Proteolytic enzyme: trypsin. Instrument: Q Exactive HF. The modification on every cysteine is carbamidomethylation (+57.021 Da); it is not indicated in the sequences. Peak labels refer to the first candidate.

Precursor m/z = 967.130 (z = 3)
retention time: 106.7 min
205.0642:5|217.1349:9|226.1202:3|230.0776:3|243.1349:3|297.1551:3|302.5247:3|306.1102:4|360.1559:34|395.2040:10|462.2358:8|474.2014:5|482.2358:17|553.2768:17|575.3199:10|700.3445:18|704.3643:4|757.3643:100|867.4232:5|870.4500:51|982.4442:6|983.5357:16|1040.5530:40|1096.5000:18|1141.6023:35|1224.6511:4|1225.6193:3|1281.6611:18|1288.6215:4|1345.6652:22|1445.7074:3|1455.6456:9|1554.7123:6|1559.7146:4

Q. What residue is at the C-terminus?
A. Arginine (R)

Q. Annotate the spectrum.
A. int(GM[Oxidation]) at 205.0642 | int(DN) at 230.0776 | int(IE) at 243.1349 | b3-H2O at 297.1551 | int(GM[Oxidation]T) at 306.1102 | int(PFD) at 360.1559 | y3 at 395.2040 | b4 at 462.2358 | int(DNPF) at 474.2014 | y4 at 482.2358 | y5 at 553.2768 | b5 at 575.3199 | y6 at 700.3445 | b6 at 704.3643 | y7 at 757.3643 | b7 at 867.4232 | y8 at 870.4500 | b8 at 982.4442 | y9 at 983.5357 | y10 at 1040.5530 | b9 at 1096.5000 | y11 at 1141.6023 | y13-CH4SO at 1281.6611 | y12 at 1288.6215 | y13 at 1345.6652 | b12 at 1455.6456 | b13 at 1554.7123

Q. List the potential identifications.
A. GKEFIEYDNPFDVGM[Oxidation]TGLLGFASGYR - 0.99

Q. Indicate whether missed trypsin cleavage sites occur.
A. The number of missed sites is 1: after K2.

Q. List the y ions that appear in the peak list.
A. y3, y4, y5, y6, y7, y8, y9, y10, y11, y12 and y13.